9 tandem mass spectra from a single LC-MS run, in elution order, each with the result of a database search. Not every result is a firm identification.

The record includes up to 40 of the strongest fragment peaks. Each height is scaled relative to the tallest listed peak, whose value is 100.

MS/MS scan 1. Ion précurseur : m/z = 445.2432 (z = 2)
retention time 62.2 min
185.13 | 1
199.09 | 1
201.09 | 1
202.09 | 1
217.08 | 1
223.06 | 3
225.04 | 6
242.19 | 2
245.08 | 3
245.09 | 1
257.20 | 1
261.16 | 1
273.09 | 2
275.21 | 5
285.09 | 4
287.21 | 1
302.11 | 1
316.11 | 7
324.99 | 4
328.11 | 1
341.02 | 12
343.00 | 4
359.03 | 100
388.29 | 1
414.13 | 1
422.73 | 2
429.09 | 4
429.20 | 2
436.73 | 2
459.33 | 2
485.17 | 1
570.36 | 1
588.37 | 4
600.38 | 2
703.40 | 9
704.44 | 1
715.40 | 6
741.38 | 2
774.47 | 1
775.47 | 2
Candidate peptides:
1. WDEALKK - 90%
Assigned peaks: 275.21: y(2) +KK, 388.29: y(3) +L, 459.33: y(4) +A, 588.37: y(5) +E, 703.40: y(6) +D, 302.11: b(2) +WD, 257.20: y(2)-18, 570.36: y(5)-18, 436.73: p-17(2+)

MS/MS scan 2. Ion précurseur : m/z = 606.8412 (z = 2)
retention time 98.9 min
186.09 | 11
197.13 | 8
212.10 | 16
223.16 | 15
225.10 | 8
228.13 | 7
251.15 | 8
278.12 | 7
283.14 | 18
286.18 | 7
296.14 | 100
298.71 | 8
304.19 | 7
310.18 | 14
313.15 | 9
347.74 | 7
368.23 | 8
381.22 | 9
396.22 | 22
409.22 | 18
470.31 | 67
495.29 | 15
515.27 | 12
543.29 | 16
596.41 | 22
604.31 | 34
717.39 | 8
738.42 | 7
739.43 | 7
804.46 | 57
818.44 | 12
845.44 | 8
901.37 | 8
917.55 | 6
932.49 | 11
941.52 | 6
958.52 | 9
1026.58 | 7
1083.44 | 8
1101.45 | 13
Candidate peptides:
1. TGHIPANLVYK - 65%
Assigned peaks: 310.18: y(2) +YK, 804.46: y(7), 917.55: y(8) +I, 296.14: b(3) +TGH, 409.22: b(4) +I, 278.12: b(3)-18, 381.22: a(4), 283.14: int. PAN, 396.22: int. IPAN, 495.29: int. PANLV

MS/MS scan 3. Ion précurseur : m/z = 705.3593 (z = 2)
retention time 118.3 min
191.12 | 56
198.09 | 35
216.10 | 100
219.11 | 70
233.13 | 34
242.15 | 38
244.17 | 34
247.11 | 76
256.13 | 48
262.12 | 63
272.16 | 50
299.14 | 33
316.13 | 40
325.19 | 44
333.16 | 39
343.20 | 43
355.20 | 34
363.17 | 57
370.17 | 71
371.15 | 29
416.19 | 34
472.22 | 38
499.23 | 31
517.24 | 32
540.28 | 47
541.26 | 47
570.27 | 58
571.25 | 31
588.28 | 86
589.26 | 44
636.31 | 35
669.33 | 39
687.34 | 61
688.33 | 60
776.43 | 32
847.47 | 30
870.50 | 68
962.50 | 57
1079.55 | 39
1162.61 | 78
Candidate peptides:
1. VM(ox)SIDATGLNMLK with an M+1 precursor - 75%
Assigned peaks: 776.43: y(7), 847.47: y(8) +A, 962.50: y(9) +D, 1162.61: y(11) +SI, 247.11: b(2) +VM(ox), 316.13: b(3)-18, 219.11: a(2)

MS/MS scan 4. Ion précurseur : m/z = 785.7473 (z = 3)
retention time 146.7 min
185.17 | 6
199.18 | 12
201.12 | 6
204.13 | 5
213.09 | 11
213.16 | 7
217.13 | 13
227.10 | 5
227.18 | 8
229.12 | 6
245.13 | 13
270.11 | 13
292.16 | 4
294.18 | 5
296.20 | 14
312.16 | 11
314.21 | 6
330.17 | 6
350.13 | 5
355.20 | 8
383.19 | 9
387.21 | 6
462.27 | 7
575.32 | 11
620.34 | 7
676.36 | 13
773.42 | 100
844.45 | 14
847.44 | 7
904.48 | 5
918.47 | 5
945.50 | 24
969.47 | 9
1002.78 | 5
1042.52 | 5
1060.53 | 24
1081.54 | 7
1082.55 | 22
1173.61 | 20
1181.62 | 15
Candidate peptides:
1. YKSAGLYDALVLDTAPTGETLR with an M+1 precursor - 99%
Assigned peaks: 575.32: y(5), 676.36: y(6) +T, 773.42: y(7) +P, 387.21: y(7)(2+), 844.45: y(8) +A, 945.50: y(9) +T, 1060.53: y(10) +D, 1173.61: y(11) +L, 292.16: b(2) +YK, 620.34: b(6), 969.47: b(9) +YDA, 1082.55: b(10) +L, 1181.62: b(11) +V, 1042.52: y(10)-18, 245.13: b(5)-18(2+), 1081.54: b(21)-18(2+), 185.17: int. LV-28, 201.12: int. LD-28, 213.16: int. LV, 229.12: int. LD, 312.16: int. LDT-18, 330.17: int. LDT, 350.13: int. YDA

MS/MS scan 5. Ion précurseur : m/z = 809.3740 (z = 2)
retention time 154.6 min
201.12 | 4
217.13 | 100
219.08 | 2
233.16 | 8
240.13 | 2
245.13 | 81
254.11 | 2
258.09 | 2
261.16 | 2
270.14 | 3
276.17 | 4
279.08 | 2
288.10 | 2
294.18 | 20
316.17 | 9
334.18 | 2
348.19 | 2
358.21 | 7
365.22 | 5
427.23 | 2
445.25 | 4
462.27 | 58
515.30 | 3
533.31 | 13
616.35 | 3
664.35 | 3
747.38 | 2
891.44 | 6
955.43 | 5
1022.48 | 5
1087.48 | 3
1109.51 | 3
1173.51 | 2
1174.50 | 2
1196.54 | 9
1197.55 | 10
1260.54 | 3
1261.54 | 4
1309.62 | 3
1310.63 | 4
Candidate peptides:
1. PFISSMGSM(ox)MAPAFK - 85%
2. PFISSM(ox)GSMMAPAFK - 10%
Too few site-determining ions to place the modification firmly.
Assigned peaks under the best match: 294.18: y(2) +FK, 365.22: y(3) +A, 462.27: y(4) +P, 533.31: y(5) +A, 664.35: y(6) +M, 955.43: y(9) +GSM(ox), 1173.51: y(11) +SM, 1260.54: y(12) +S, 245.13: b(2) +PF, 358.21: b(3) +I, 445.25: b(4) +S, 276.17: y(2)-18, 348.19: y(3)-17, 747.38: y(7)-64, 891.44: y(9)-64, 1022.48: y(10)-64, 1109.51: y(11)-64, 1196.54: y(12)-64, 1309.62: y(13)-64, 427.23: b(4)-18, 217.13: a(2), 201.12: int. IS, 219.08: int. SM, 233.16: int. FI-28, 240.13: int. APA, 261.16: int. FI, 279.08: int. M(ox)M, 316.17: int. PAF, 1174.50: y(11) M+1, 1197.55: y(12)-64 M+1, 1261.54: y(12) M+1, 1310.63: y(13)-64 M+1

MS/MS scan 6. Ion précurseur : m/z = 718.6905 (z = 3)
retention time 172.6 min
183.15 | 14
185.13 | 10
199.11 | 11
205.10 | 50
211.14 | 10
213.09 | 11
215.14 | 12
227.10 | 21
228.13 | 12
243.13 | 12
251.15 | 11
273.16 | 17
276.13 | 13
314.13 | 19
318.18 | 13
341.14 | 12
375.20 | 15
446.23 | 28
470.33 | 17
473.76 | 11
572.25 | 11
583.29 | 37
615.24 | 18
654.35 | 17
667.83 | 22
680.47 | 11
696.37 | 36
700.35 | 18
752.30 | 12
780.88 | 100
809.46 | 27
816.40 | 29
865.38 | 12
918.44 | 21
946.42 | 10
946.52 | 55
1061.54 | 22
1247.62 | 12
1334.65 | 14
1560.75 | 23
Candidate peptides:
1. FGLGFAPESWDHLLHAAER with an M+1 precursor - 99%
Assigned peaks: 446.23: y(4), 583.29: y(5) +H, 696.37: y(6) +L, 809.46: y(7) +L, 946.52: y(8) +H, 473.76: y(8)(2+), 1061.54: y(9) +D, 1247.62: y(10) +W, 1334.65: y(11) +S, 667.83: y(11)(2+), 1560.75: y(13) +PE, 780.88: y(13)(2+), 816.40: y(14)(2+) +A, 918.44: y(16)(2+) +GF, 205.10: b(2) +FG, 318.18: b(3) +L, 375.20: b(4) +G, 199.11: int. PE-28, 227.10: int. PE, 228.13: int. GLG, 251.15: int. HL, 276.13: int. GFA, 314.13: int. PES, 615.24: int. PESWD, 752.30: int. PESWDH

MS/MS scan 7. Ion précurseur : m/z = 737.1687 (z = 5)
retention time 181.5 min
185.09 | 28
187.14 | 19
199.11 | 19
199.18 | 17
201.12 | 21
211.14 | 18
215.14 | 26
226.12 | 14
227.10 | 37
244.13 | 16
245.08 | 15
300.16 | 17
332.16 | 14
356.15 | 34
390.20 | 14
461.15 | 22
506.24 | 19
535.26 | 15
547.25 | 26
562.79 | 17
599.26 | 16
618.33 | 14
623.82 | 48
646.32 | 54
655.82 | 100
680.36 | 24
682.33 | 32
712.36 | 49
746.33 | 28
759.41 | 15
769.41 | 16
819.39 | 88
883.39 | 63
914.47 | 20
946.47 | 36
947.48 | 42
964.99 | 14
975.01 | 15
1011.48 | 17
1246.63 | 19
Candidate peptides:
1. SPFTNVLSDEEIDKLTPEELLGEIKHFM(ox)NYR with an M+1 precursor - 90%
Assigned peaks: 599.26: y(4), 746.33: y(5) +F, 883.39: y(6) +H, 1011.48: y(7) +K, 506.24: y(7)(2+), 562.79: y(8)(2+) +I, 655.82: y(10)(2+) +GE, 712.36: y(11)(2+) +L, 946.47: y(15)(2+), 185.09: b(2) +SP, 332.16: b(3) +F, 547.25: b(5) +TN, 646.32: b(6) +V, 759.41: b(7) +L, 535.26: y(4)-64, 682.33: y(5)-64, 819.39: y(6)-64, 947.48: y(7)-64, 1246.63: y(10)-64, 623.82: y(10)-64(2+), 680.36: y(11)-64(2+), 914.47: y(15)-64(2+), 618.33: a(6), 187.14: int. LT-28, 199.11: int. TP, 201.12: int. LS, 215.14: int. LT, 227.10: int. PE, 244.13: int. DK, 245.08: int. DE, 300.16: int. LGE, 356.15: int. PEE, 461.15: int. SDEE

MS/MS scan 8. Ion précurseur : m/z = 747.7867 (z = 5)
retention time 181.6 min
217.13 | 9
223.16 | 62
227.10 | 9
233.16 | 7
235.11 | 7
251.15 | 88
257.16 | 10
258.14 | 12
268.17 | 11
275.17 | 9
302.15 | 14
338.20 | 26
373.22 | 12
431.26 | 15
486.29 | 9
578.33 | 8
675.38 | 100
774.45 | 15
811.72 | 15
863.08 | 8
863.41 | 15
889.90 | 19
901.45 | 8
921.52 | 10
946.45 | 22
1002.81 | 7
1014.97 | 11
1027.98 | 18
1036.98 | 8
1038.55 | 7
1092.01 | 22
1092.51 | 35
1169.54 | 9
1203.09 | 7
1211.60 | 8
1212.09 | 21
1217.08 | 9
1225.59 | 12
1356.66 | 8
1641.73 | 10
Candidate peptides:
1. HLPADWEITVIDRDDDHIYQPGLLFVPFGVQK with an M+1 precursor - 90%
Assigned peaks: 275.17: y(2) +QK, 431.26: y(4) +GV, 578.33: y(5) +F, 675.38: y(6) +P, 338.20: y(6)(2+), 774.45: y(7) +V, 921.52: y(8) +F, 251.15: b(2) +HL, 946.45: b(16)(2+), 1014.97: b(17)(2+) +H, 1217.08: b(20)(2+) +IYQ, 811.72: b(20)(3+), 863.08: b(22)(3+) +PG, 257.16: y(2)-18, 258.14: y(2)-17, 223.16: a(2), 268.17: int. PGL, 302.15: int. PFG, 863.41: b(22)(3+) M+1

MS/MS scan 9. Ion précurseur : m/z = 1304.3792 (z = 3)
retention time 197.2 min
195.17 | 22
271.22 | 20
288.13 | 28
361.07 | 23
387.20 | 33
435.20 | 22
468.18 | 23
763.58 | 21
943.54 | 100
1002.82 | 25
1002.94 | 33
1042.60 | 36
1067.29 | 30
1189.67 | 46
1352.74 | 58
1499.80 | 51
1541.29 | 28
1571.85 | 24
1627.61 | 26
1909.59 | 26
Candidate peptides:
1. TWVWSTSSPVPIILLNVFLWAFYFVPSLLAWTR with an M+1 precursor - 60%
Assigned peaks: 943.54: y(8), 1042.60: y(9) +V, 1189.67: y(10) +F, 1352.74: y(11) +Y, 1499.80: y(12) +F, 288.13: b(2) +TW, 387.20: b(3) +V

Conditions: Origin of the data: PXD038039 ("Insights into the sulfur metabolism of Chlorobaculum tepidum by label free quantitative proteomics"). Sample source (organism): Chlorobaculum tepidum TLS. Protease used: trypsin. The experiment used HCD for fragmentation.